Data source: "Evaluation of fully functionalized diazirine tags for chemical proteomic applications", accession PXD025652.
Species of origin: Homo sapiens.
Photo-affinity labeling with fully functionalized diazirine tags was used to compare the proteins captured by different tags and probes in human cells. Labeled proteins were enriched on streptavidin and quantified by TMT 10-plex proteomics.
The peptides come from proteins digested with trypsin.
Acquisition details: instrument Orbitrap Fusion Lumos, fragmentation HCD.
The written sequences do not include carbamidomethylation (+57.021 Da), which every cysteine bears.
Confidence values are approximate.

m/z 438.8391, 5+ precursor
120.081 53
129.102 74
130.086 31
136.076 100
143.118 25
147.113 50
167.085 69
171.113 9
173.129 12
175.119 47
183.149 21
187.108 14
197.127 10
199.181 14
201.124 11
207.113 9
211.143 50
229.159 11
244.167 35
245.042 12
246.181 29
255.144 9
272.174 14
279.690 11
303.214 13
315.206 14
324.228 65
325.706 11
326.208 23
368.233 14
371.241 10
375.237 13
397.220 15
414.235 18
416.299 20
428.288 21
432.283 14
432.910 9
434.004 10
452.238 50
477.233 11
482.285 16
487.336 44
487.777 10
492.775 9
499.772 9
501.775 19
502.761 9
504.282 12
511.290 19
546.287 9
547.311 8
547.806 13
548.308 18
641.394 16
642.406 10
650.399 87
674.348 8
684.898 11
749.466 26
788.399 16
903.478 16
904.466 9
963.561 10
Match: IIRPFFLKHESQM[Oxidation]DSVVK 90%
Chemical formula: C100H160N26O27S
Bonds covered: 7 of 17
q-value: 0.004
Observed mass: 2189.159 Da
Peak assignments:
- imm F, 120.08
- y1-H2O, 129.10
- y1-NH3, 130.09
- y1, 147.11
- y3^2, 173.13
- a2, 199.18
- y2-NH3, 229.16
- y2, 246.18
- y4, 432.28
- y5, 547.31
- b11^2, 684.90
- y15^2, 904.47